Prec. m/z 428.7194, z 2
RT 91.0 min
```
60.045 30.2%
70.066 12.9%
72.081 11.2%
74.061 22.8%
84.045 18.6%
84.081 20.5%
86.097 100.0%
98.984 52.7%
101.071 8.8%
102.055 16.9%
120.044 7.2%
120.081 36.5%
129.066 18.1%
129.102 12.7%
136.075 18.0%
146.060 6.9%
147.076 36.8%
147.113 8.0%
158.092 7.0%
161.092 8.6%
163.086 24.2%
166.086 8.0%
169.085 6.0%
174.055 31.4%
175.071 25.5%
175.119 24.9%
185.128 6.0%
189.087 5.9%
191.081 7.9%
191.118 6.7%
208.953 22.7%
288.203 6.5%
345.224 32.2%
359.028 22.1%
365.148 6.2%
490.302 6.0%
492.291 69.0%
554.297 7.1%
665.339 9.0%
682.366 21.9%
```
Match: SSW[Trp->Kynurenin]FGLR [fairly high, 90%]
Calculated monoisotopic mass: 855.4239 Da
Precursor error: +0.4 ppm
Intensity explained: 50%
Measured neutral mass: 855.424 Da
Assignments:
* 60.045 = a1
* 86.097 = imm(L/I)
* 120.081 = imm(F)
* 147.076 = a2
* 158.092 = y1-NH3
* 175.071 = b2
* 175.119 = y1
* 288.203 = y2
* 345.224 = y3
* 365.148 = b3
* 492.291 = y4
* 665.339 = y5-NH3
* 682.366 = y5

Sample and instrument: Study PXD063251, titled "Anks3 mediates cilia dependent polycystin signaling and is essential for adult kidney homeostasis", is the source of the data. This one is from Mus musculus. The sample: strain: Pkd1 flox/flox; Pax8rtTA; TetOCre; material: primary kidney cell culture; extract: anti-Anks3 immunoprecipitate, 75 kDa gel band. Proteolytic enzyme: trypsin. MS/MS acquired on Q Exactive Plus.